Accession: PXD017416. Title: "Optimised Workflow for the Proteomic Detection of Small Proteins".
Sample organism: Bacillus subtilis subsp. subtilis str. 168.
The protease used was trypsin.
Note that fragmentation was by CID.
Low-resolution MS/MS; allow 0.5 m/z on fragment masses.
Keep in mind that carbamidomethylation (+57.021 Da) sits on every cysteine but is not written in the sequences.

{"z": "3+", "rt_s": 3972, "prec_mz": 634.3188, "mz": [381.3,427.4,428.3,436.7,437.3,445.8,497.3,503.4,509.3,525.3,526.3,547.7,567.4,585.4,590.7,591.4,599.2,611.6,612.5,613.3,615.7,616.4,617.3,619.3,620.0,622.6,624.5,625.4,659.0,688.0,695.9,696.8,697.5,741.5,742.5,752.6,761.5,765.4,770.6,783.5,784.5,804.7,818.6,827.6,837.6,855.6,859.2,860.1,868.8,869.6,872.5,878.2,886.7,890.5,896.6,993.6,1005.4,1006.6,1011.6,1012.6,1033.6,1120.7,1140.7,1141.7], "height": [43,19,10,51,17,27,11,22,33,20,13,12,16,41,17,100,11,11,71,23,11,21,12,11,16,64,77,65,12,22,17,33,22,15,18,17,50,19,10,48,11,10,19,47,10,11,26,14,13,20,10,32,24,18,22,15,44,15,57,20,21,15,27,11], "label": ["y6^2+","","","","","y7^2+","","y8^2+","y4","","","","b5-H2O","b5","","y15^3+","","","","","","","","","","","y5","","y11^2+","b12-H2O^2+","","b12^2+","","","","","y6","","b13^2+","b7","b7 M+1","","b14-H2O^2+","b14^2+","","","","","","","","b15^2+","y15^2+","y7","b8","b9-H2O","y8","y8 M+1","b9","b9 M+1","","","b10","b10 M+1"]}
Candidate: EVRLSPTIDEHDFNTK (prob. 0.99)
Modified residues: none
Precursor error: +1.0 ppm
Intensity explained: 55%
Bond coverage: 11 of 15
Protein match: Translation initiation factor IF-3 (infC, P55872)
Organism: Bacillus subtilis